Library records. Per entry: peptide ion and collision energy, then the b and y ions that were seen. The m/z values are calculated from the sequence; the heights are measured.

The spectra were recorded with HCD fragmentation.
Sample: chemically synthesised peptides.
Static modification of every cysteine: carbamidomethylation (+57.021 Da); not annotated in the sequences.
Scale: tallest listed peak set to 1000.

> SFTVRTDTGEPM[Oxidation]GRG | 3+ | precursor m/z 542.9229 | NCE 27
235.108|159 b2
267.129|557 y5^2
289.162|25 y3
336.155|30 b3
404.203|4 b7^2
410.685|6 y8^2
436.197|35 y4
454.727|4 b8^2
483.238|10 b9^2
533.250|555 y5
547.759|17 b10^2
591.325|13 b5
596.772|44 y11^2
646.307|114 y12^2
662.293|18 y6
696.830|1000 y13^2
719.314|32 y7
770.365|28 y14^2
807.400|25 b7
820.362|13 y8
908.447|22 b8
965.469|71 b9
1036.436|5 y10
1094.511|120 b10

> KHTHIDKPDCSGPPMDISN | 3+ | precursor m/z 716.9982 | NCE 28
133.061|452 y1
220.093|537 y2
266.161|60 b2
333.177|46 y3
367.209|37 b3
617.352|53 b5
660.312|72 b11^2
688.822|123 b12^2
732.379|93 b6
737.349|111 b13^2
851.395|166 b15^2
860.474|42 b7
908.909|1000 b16^2
965.451|393 b17^2
1008.967|174 b18^2

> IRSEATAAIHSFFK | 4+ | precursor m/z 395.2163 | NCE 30
147.113|365 y1
179.116|14 b3^2
221.128|10 y3^2
243.637|81 b4^2
270.192|204 b2
279.156|21 b5^2
294.181|217 y2
329.680|25 b6^2
333.174|406 y5^2
357.224|112 b3
389.716|192 y6^2
425.235|281 y7^2
441.250|148 y3
460.753|337 y8^2
486.267|1000 b4
488.925|17 y13^3
511.277|138 y9^2
528.282|452 y4
557.304|529 b5
658.352|64 b6
665.341|533 y5
778.425|182 y6
800.426|19 b8
849.462|186 y7
920.499|56 y8

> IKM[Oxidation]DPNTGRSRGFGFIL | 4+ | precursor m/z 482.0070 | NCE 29
132.102|783 y1
242.186|146 b2
245.186|32 y2
252.628|32 b4^2
389.222|28 b3
442.242|15 y12^3
448.753|22 y8^2
474.593|14 y13^3
504.249|165 b4
511.925|167 b14^3
555.314|50 y10^2
560.947|1000 b15^3
561.947|144 y15^3
598.642|379 b16^3
604.646|125 y16^3
605.838|102 y11^2
662.860|59 y12^2
711.386|88 y13^2
767.383|41 b14^2
840.917|458 b15^2
842.417|68 y15^2

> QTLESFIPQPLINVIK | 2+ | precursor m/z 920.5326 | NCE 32
147.113|22 y1
230.114|159 b2
260.197|43 y2
343.198|53 b3
472.240|57 b4
473.308|169 y4
559.272|47 b5
586.392|78 y5
706.341|45 b6
796.529|390 y7
1021.640|1000 y9
1134.724|150 y10
1281.793|49 y11
1368.825|77 y12

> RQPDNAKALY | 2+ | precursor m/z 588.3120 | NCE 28
182.081|60 y1
285.167|84 b2
295.165|122 y2
306.148|5 b5^2
341.667|11 b6^2
366.202|31 y3
382.220|3 b3
397.706|19 y7^2
405.714|120 b7^2
441.233|909 b8^2
494.297|37 y4
497.247|103 b4
497.775|1000 b9^2
611.290|72 b5
679.377|25 y6
682.327|318 b6
794.404|5 y7
810.422|262 b7
881.459|120 b8
891.457|16 y8
994.543|10 b9
1019.516|6 y9

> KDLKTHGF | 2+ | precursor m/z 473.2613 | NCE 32
166.086|234 y1
223.108|286 y2
244.129|175 b2
357.213|109 b3
360.167|749 y3
362.211|163 b6^2
390.722|226 b7^2
461.214|610 y4
589.309|351 y5
702.393|664 y6
723.415|202 b6
817.420|1000 y7

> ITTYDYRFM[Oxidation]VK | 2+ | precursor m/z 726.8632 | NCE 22
147.113|280 y1
215.139|365 b2
246.181|191 y2
316.187|33 b3
393.217|21 y3
430.228|94 y6^2
487.742|28 y7^2
540.285|96 y4
569.273|128 y8^2
594.277|255 b5
604.276|116 b9^2
619.797|1000 y9^2
653.810|70 b10^2
670.321|769 y10^2
696.386|105 y5
859.449|478 y6
913.441|80 b7
974.476|245 y7
1207.545|151 b9
1238.587|380 y9
1306.614|207 b10
1339.635|33 y10

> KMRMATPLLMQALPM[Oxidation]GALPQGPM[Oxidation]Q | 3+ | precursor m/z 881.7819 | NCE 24
147.076|1000 y1
391.165|226 y3
448.186|259 y4
521.799|136 b9^2
673.297|544 y6
686.867|184 b12^2
743.409|533 b13^2
786.381|152 y7
857.419|160 y8
929.482|282 b17^2
986.024|587 b18^2
1098.580|392 b20^2
1127.091|206 b21^2
1158.528|311 y11
1249.135|300 b23^2
1485.810|159 b13